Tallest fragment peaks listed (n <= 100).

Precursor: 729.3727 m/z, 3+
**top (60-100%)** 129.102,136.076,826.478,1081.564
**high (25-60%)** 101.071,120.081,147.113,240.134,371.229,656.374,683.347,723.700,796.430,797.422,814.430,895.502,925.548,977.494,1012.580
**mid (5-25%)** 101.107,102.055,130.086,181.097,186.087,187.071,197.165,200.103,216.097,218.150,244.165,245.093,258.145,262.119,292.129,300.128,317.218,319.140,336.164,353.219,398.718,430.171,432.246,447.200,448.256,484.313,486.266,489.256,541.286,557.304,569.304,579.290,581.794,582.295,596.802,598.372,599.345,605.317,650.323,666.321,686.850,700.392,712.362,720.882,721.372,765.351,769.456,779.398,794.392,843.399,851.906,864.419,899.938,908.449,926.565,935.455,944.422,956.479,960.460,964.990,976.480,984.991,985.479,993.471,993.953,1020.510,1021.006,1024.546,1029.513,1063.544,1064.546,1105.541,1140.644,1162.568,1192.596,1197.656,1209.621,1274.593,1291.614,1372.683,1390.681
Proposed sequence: KEILDTNYQGEVINHDVAK
Assignment confidence: 99%
PTMs: none
Formula: C95H152N26O33
Monoisotopic mass: 2185.1015 Da
Precursor error: -2.4 ppm
Matched intensity: 66%
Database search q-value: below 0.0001
Order taken from the database: none
Fragment assignments:
* 147.113 = y1
* 218.150 = y2
* 317.218 = y3
* 432.246 = y4
* 569.304 = y5
* 683.347 = y6
* 796.430 = y7
* 398.718 = y7++
* 895.502 = y8
* 448.256 = y8++
* 1024.546 = y9
* 1081.564 = y10
* 541.286 = y10++
* 1209.621 = y11
* 605.317 = y11++
* 1372.683 = y12
* 686.850 = y12++
* 794.392 = y14++
* 851.906 = y15++
* 908.449 = y16++
* 964.990 = y17++
* 1029.513 = y18++
* 258.145 = b2
* 371.229 = b3
* 484.313 = b4
* 599.345 = b5
* 700.392 = b6
* 814.430 = b7
* 977.494 = b8
* 489.256 = b8++
* 1162.568 = b10
* 581.794 = b10++
* 1291.614 = b11
* 1390.681 = b12
* 935.455 = b16++
* 984.991 = b17++
* 1020.510 = b18++
* 129.102 = y1-H2O
* 130.086 = y1-NH3
* 666.321 = y6-NH3
* 779.398 = y7-NH3
* 1063.544 = y10-H2O
* 1064.546 = y10-NH3
* 1192.596 = y11-NH3
* 596.802 = y11-NH3++
* 843.399 = y15-NH3++
* 899.938 = y16-NH3++
* 956.479 = y17-NH3++
* 1021.006 = y18-NH3++
* 240.134 = b2-H2O
* 353.219 = b3-H2O
* 960.460 = b8-NH3
* 1274.593 = b11-NH3
* 976.480 = b17-NH3++
* 101.107 = a1
* 723.700 = precursor-NH3+++
* 186.087 = int QG
* 187.071 = int GE
* 216.097 = int TN
* 292.129 = int YQ
* 101.071 = imm Q
* 102.055 = imm E
* 136.076 = imm Y
* 582.295 = b10++ isotope
Probable co-eluting peptide: FNGQSVGIVANQPK (2+), giving y2 244.165, b2 262.119, b3 319.140, b4 447.200, y4 486.266, y5 557.304, y6 656.374, y7 769.456, y8 826.478, y9 925.548, y10 1012.580, y11 1140.644, y12 1197.656

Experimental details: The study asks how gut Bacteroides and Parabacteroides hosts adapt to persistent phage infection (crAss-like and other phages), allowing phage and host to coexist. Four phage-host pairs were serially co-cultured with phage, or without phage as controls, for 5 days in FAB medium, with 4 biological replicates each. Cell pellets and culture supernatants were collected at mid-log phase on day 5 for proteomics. The protease used was trypsin. MS instrument: Orbitrap Exploris 480 | fragmentation: HCD.